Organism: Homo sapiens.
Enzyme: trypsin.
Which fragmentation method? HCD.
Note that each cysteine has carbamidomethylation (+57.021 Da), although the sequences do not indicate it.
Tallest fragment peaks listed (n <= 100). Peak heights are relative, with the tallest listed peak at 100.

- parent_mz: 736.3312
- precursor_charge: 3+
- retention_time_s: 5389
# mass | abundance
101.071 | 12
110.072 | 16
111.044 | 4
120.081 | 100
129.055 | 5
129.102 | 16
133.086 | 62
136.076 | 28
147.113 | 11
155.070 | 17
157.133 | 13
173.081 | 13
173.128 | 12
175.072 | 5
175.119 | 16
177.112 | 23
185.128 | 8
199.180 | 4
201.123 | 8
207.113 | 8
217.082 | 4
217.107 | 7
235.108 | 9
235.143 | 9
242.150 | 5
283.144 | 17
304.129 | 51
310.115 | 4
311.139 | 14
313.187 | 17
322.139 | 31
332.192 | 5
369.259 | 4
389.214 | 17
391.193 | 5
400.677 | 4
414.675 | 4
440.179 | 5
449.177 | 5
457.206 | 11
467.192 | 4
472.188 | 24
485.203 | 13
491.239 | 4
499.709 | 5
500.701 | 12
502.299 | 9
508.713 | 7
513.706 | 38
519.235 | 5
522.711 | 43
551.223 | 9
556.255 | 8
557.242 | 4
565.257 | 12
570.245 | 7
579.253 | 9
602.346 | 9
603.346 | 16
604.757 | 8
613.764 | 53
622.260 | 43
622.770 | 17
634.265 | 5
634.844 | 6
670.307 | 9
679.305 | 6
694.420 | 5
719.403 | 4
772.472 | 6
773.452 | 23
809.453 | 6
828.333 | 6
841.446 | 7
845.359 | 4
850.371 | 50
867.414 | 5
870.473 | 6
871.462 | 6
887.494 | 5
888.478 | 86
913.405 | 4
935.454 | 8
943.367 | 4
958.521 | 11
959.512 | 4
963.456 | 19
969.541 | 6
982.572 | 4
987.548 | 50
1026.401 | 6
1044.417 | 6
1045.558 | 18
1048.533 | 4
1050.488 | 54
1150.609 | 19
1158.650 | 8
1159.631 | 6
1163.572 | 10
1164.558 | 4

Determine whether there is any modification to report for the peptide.
Yes, modified as follows: deamidation on N5.

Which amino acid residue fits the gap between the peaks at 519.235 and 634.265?
The gap is 115.030, which matches asparagine (N) with deamidation, residue mass 115.027.

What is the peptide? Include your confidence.
FSFHN[+0.9840]GHDTISLIDACSER (0.99)

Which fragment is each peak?
110.072 is H immonium, 120.081 is F immonium, 173.128 is IS-28 internal, 175.119 is y1, 201.123 is IS internal, 207.113 is a2, 217.082 is DT internal, 235.108 is b2, 310.115 is HN[+0.9840]G internal, 391.193 is y3, 414.675 is b7(2+), 472.188 is b8(2+), 491.239 is a4, 513.706 is b9-18(2+), 519.235 is b4, 522.711 is b9(2+), 551.223 is y4, 570.245 is b10-18(2+), 579.253 is b10(2+), 613.764 is b11-18(2+), 622.260 is y5, 622.770 is b11(2+), 634.265 is b5, 670.307 is b12-18(2+), 679.305 is b12(2+), 850.371 is y7, 913.405 is y16(2+), 943.367 is b8, 963.456 is y8, 1026.401 is b9-18, 1044.417 is b9, 1050.488 is y9, 1163.572 is y10

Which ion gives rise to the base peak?
That peak, m/z 120.081, is F immonium: the immonium ion of phenylalanine.

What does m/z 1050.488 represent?
The identity of the m/z 1050.488 peak is y9: the last 9 residues (SLIDACSER), charge 1+.

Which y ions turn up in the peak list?
y1, y3, y4, y5, y7, y8, y9, y10 and y16.